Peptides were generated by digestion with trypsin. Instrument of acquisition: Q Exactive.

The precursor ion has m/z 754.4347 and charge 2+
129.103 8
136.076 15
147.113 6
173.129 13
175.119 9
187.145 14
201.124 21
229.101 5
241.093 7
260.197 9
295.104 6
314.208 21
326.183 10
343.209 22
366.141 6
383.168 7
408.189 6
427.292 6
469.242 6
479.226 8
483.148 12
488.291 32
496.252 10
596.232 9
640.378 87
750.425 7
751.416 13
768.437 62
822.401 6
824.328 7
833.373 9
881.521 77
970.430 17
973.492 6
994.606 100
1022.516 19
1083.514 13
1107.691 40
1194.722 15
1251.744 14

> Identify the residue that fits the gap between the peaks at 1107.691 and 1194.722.
The separation is 87.031, consistent with serine (S) at residue mass 87.032.

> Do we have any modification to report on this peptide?
No.

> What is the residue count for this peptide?
It has 15 residues.

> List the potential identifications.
{"AANGSILIQPSIPAR": "99%"}

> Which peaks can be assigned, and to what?
994.606 y9, 640.378 y6, 881.521 y8, 768.437 y7, 1107.691 y10, 343.209 y3, 1194.722 y11, 1251.744 y12, 751.416 y7-17, 496.252 b6-18, 326.183 y3-17, 175.119 y1, 750.425 y7-18, 383.168 b5-18
Probably mixed in: TVLILHDDDPMLK (2+), giving 147.113 y1, 201.124 b2, 260.197 y2, 314.208 b3, 427.292 b4, 488.291 y4, 833.373 y7, 970.430 y8, 1022.516 b9, 1083.514 y9